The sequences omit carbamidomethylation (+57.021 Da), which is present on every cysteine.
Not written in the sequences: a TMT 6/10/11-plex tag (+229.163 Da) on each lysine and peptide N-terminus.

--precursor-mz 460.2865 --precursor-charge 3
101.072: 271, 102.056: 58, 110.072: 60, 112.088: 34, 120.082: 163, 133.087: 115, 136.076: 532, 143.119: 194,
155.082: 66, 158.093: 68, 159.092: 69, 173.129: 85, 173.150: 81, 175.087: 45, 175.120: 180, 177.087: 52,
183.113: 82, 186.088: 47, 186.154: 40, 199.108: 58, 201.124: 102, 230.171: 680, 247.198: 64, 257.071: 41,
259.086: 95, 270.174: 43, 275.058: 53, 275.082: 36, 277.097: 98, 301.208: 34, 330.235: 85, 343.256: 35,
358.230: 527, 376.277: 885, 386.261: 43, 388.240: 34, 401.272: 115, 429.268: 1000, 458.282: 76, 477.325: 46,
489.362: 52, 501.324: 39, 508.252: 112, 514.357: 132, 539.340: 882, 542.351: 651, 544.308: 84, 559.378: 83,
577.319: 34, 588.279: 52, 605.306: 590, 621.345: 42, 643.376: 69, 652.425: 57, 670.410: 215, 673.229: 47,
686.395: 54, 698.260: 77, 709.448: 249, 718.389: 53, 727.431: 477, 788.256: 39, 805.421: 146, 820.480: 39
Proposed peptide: QALQGLYK
Certainty: near certain
Mods: only the fixed ones; Calculated monoisotopic mass: 1377.8386 Da; Precursor error: -0.7 ppm; Share of listed intensity explained: 65%; Protein: Succinate--CoA ligase [ADP-forming] subunit beta (sucC, Q0KE75); Residues: 179-186; Precursor neutral mass: 1377.838 Da; Order not fixed by the main ion series: none
What each peak is: y1 376.277, y2 539.340, y2 2+ 270.174, y3 652.425, y4 709.448, b1 358.230, b2 429.268, b3 542.351, b4 670.410, b5 727.431, y5-NH3 820.480, a1 330.235, a2 401.272, a3 514.357, internal-QG-CO 158.093, internal-QG 186.088, Imm-Q 101.072, Imm-Y 136.076, whole tag 230.171

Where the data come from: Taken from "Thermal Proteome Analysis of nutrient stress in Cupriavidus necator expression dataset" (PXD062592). organism=Cupriavidus necator H16. Experimental condition: strain: H16; material: cells. Digestion of the proteins employed trypsin. Instrument of acquisition: Q Exactive. The software merged each recognised isotope cluster into one peak at charge 1.